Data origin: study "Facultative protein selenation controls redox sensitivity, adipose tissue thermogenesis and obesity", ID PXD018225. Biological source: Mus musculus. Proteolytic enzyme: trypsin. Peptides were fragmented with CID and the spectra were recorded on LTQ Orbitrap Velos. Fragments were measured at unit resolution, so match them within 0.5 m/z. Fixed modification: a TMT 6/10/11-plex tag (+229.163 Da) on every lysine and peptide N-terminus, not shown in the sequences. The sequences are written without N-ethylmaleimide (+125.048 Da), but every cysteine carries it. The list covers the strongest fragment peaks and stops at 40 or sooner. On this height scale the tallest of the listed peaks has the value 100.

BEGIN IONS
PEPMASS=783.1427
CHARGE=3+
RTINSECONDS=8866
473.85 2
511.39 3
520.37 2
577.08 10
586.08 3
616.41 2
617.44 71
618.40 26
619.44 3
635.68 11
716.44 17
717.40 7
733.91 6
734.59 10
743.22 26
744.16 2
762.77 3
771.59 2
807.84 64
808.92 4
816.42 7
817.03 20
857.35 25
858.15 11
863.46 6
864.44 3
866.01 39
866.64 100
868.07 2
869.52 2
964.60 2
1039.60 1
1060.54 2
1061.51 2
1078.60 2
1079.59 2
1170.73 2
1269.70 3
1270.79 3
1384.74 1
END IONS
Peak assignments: 520.37 is y3+, 617.44 is y4+, 716.44 is y5+, 863.46 is y6+, 1078.60 is y8+, 869.52 is b6+, 1170.73 is b9+, 586.08 is b9++, 1269.70 is b10+, 635.68 is b10++, 743.22 is b12++, 816.42 is b13++, 866.01 is b14++, 1061.51 is y8-NH3+, 577.08 is b9-H2O++, 733.91 is b12-H2O++, 807.84 is b13-H2O++, 618.40 is y4+ 13C, 717.40 is y5+ 13C, 864.44 is y6+ 13C, 1079.59 is y8+ 13C, 1270.79 is b10+ 13C
Best hit: ILVNSITSLVNTFVPSGK, strong
PTMs: only the fixed ones
Formula: C102[13C]8H185N23[15N]2O30
Error: +5.7 ppm
Backbone bonds with an ion: 7 of 17
From protein: Acid ceramidase (Asah1, Q9WV54)
Protein positions: 74-91
Organism: Mus musculus